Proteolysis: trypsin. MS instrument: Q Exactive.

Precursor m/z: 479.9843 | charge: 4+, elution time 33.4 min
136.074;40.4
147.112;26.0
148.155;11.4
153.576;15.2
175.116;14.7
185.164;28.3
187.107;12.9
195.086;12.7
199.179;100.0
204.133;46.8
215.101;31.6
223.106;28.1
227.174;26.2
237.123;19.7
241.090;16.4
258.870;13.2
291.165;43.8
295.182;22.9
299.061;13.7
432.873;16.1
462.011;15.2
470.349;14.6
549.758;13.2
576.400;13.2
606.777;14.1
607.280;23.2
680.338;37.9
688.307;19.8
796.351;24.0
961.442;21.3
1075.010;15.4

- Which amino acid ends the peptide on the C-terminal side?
  Lysine, written K.

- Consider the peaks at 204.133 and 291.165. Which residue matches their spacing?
  The match is serine (S): gap 87.032, residue mass 87.032.

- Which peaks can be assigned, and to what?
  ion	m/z
y1	147.112
y2	204.133
y3	291.165
y8	680.338
y11	961.442
y12(2+)	549.758
y14(2+)	606.777
y15(2+)	688.307
y17(2+)	796.351
b2	227.174
y2-NH3	187.107
a2	199.179
internal GH	195.086
internal VD	215.101
imm Y	136.074

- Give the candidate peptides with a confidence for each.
  IIVDTYGGHGSHGGGAFSGK
Estimated confidence: high